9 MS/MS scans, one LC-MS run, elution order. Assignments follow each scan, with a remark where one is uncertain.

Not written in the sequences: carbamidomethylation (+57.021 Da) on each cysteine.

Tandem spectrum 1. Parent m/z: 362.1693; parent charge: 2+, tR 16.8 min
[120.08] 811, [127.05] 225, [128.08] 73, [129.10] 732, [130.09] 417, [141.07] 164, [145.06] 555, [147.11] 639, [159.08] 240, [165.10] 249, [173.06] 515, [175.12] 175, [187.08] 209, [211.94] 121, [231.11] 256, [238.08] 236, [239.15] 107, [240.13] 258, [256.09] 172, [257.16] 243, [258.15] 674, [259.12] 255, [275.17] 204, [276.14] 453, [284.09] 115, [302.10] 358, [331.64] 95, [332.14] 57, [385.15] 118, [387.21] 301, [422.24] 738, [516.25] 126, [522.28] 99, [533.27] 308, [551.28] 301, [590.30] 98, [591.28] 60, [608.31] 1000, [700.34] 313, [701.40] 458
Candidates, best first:
- FADDAGK, 0.80
Explained peaks: immonium F at 120.08, y1-H2O at 129.10, y1-NH3 at 130.09, y1 at 147.11, y3-H2O at 257.16, y3-NH3 at 258.15, y3 at 275.17, ADD internal at 302.10

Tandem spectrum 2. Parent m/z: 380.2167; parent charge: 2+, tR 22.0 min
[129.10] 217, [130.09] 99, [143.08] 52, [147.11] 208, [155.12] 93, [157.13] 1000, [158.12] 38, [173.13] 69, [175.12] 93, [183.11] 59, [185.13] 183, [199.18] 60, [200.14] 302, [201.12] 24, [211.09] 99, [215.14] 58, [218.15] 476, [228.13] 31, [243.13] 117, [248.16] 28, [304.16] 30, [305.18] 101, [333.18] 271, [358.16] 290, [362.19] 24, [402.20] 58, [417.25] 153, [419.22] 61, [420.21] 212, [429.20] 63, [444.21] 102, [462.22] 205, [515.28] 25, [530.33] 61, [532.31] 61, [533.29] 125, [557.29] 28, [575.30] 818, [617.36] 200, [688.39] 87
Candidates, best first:
- AILEDAK, 0.99
Intensity explained: 72%
Protein: Ornithine carbamoyltransferase (argF, Q57F56)
Explained peaks: y1-H2O at 129.10, y1-NH3 at 130.09, y1 at 147.11, a2 at 157.13, b2 at 185.13, y2-H2O at 200.14, y2-NH3 at 201.12, LE-CO internal at 215.14, y2 at 218.15, LE internal at 243.13, y3 at 333.18, LED internal at 358.16, LEDA internal at 429.20, y4-H2O at 444.21, y4 at 462.22, y5-H2O at 557.29, y5 at 575.30, y6 at 688.39

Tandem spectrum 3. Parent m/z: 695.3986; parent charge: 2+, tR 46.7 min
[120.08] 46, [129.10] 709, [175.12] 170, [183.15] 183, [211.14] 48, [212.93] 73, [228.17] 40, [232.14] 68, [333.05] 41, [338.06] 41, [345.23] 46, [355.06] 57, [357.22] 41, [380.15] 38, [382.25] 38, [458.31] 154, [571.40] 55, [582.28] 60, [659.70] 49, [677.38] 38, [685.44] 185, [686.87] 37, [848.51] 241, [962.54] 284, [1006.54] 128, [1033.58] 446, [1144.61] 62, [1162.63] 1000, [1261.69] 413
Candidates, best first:
- KVEANYNILLGR, 0.99
Intensity explained: 68%
Protein: D-alanyl-D-alanine carboxypeptidase (BruAb1_2011, Q57AM1)
Explained peaks: y1 at 175.12, b2-NH3 at 211.14, b2 at 228.17, y2 at 232.14, y3 at 345.23, b3 at 357.22, y4 at 458.31, y5 at 571.40, y6 at 685.44, y7 at 848.51, y8 at 962.54, y9 at 1033.58, y10-H2O at 1144.61, y10 at 1162.63, y11 at 1261.69

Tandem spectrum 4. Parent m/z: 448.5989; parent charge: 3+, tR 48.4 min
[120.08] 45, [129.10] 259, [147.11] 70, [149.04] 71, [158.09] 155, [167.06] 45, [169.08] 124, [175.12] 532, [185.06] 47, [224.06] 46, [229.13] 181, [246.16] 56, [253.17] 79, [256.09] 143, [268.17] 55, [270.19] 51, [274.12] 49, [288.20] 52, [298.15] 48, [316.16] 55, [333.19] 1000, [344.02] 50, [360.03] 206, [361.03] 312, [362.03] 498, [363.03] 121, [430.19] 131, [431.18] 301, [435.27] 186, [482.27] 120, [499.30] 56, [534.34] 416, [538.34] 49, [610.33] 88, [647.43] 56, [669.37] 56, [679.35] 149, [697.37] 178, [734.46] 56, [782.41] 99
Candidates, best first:
- IRPDQSIVFIR, 0.99
Intensity explained: 35%
Protein: Transcription-repair-coupling factor (mfd, Q577X8)
Explained peaks: immonium F at 120.08, y1-NH3 at 158.09, y1 at 175.12, b2-NH3 at 253.17, b2 at 270.19, y2 at 288.20, y3 at 435.27, b4 at 482.27, y4 at 534.34, b5 at 610.33, y5 at 647.43, a6 at 669.37, b6-H2O at 679.35, b6 at 697.37, y6 at 734.46

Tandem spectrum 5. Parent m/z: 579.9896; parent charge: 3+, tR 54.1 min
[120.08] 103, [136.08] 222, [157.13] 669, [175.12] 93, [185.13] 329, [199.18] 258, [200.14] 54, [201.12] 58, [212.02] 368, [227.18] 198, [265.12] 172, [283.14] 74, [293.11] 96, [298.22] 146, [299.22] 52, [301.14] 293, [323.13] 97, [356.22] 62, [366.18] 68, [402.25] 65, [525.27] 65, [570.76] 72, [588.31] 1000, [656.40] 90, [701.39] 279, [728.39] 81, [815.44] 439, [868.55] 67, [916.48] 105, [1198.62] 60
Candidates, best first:
- AIIIEPNATNIGENIR, 0.99
Intensity explained: 66%
Protein: DUF218 domain-containing protein (BruAb1_2087, Q57AE8)
Explained peaks: a2 at 157.13, y1 at 175.12, b2 at 185.13, II-CO internal at 199.18, II internal at 227.18, PNA internal at 283.14, b3 at 298.22, IIE internal at 356.22, y3 at 402.25, y5 at 588.31, y6 at 701.39, y7 at 815.44, y8 at 916.48, y11 at 1198.62

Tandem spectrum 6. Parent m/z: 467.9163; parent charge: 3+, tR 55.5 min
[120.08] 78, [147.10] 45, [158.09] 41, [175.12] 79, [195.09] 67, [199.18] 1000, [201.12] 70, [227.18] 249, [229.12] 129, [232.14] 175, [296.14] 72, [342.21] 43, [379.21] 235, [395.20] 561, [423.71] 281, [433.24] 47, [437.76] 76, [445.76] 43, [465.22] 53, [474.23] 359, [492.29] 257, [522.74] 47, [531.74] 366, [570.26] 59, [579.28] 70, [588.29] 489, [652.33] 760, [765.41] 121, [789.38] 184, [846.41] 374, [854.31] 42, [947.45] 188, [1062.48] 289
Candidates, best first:
- LLLDTGHCLFGR, 0.99
Intensity explained: 93%
Protein: IolE protein (iolE, Q578K0)
Explained peaks: immonium F at 120.08, y1-NH3 at 158.09, y1 at 175.12, GH internal at 195.09, a2 at 199.18, LD-CO internal at 201.12, b2 at 227.18, LD internal at 229.12, y2 at 232.14, TGH internal at 296.14, y3 at 379.21, y6++ at 395.20, y7++ at 423.71, y8-H2O++ at 465.22, y8++ at 474.23, y4 at 492.29, y9-H2O++ at 522.74, y9++ at 531.74, y10-H2O++ at 579.28, y10++ at 588.29, y5 at 652.33, y6 at 789.38, y7 at 846.41, y8 at 947.45, y9 at 1062.48

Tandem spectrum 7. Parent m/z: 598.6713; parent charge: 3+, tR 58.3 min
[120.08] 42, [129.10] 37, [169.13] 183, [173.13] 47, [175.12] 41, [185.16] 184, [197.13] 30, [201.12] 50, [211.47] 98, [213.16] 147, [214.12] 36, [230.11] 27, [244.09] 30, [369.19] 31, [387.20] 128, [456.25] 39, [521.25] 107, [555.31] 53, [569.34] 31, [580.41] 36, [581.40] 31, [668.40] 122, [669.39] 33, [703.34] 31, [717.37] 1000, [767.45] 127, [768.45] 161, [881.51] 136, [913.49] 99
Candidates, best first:
- VLVDGALVNPVPVSVCR, 0.90
Intensity explained: 70%
Protein: PNPLA domain-containing protein (BruAb1_1082, Q57D59)
Explained peaks: PV-CO internal at 169.13, y1 at 175.12, a2 at 185.16, PV internal at 197.13, b2 at 213.16, VN internal at 214.12, DGA internal at 244.09, y4 at 521.25, b6 at 555.31, b7 at 668.40, y6 at 717.37, b9 at 881.51, y8 at 913.49

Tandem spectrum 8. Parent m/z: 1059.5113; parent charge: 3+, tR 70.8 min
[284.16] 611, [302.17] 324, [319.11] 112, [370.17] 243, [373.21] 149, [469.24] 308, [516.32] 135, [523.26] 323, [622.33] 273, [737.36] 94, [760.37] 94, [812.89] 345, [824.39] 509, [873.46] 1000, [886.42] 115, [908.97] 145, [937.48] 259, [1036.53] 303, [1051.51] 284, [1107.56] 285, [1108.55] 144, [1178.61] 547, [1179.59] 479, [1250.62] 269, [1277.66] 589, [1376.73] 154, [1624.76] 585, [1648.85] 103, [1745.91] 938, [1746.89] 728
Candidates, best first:
- CGTLIGFGPSSISQFPGGYAQNISDVGQYR, 0.90
Intensity explained: 38%
Protein: Coproporphyrinogen-III oxidase (hemN-1, Q57E87)
Explained peaks: b3 at 319.11, y8++ at 469.24, y4 at 523.26, y5 at 622.33, y6 at 737.36, y15++ at 812.89, y7 at 824.39, y16++ at 886.42, y8 at 937.48, y9 at 1051.51, y10 at 1179.59, y11 at 1250.62, y15 at 1624.76
Apparently also in the isolation window: TSLAPGSQVVAAYLEDAGLQK [z=2] - b3 at 302.17, b4 at 373.21, y5 at 516.32, y8 at 873.46, y9 at 1036.53, y10 at 1107.56, y11 at 1178.61, y16 at 1648.85, y17 at 1745.91

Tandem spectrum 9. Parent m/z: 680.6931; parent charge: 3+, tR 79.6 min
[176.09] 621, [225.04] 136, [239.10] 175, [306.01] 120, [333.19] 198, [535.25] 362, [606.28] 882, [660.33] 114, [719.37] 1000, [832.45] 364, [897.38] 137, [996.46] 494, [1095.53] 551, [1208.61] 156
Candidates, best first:
- LGDPNDLDGVVLLLASDASR, 0.90
Intensity explained: 78%
Protein: Hypothetical 2-deoxy-d-gluconate 3-dehydrogenase (BruAb2_0253, Q579J5)
Explained peaks: y3 at 333.19, y5 at 535.25, y6 at 606.28, y7 at 719.37, y8 at 832.45, b9 at 897.38, b10 at 996.46, b11 at 1095.53, b12 at 1208.61

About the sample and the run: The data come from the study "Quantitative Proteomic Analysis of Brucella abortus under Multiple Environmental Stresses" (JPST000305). The sample was obtained from Brucella abortus. Protein cleavage by trypsin. Data were collected on Q Exactive.